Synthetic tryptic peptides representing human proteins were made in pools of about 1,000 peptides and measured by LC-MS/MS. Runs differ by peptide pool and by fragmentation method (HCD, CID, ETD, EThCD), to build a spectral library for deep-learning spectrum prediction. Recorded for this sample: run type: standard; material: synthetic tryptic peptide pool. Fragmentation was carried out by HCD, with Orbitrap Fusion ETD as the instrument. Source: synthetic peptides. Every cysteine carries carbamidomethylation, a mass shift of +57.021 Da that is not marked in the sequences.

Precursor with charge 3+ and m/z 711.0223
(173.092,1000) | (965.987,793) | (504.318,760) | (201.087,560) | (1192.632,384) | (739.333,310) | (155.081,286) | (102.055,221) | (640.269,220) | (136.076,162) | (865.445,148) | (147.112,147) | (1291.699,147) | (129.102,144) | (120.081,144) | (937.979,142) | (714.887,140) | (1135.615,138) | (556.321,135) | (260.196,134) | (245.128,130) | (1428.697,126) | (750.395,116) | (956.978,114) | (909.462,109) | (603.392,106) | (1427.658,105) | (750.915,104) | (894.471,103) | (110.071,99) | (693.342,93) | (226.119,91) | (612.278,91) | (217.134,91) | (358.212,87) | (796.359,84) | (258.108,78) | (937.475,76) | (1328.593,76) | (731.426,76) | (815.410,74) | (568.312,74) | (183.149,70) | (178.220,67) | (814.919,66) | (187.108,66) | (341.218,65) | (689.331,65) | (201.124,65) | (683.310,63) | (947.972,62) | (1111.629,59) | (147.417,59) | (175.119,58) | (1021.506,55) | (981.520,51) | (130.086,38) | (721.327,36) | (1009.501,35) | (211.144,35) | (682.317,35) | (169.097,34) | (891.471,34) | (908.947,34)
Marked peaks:
147.112  y1 +K
260.196  y2 +L
504.318  y4 +PF
603.392  y5 +V
1135.615  y10
568.312  y10²⁺
1192.632  y11 +G
1291.699  y12 +V
714.887  y13²⁺ +H
750.395  y14²⁺ +A
814.919  y15²⁺ +E
865.445  y16²⁺ +T
908.947  y17²⁺ +S
937.475  y18²⁺ +G
965.987  y19²⁺ +G
201.087  b2 +AE
258.108  b3 +G
129.102  y1-H2O
130.086  y1-NH3
956.978  y19-H2O²⁺
173.092  a2
155.081  int GP
217.134  int PF-CO
245.128  int PF
358.212  int PFL
102.055  imm. E
110.071  imm. H
120.081  imm. F
136.076  imm. Y
815.410  y15²⁺ isotope
937.979  y18²⁺ isotope
Interpretation: AEGGSTEAHVGPGSYQVPFLK, probability 99%
Elemental formula: C95H143N25O31 | Calculated monoisotopic mass: 2130.0382 Da | Precursor mass error: +3.2 ppm | Matched intensity: 71% | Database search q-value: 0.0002 | Observed mass: 2130.045 Da | Termini: one end was not made by the enzyme | Order not fixed by the main ion series: A1-E2, P12-Q16, P18-F19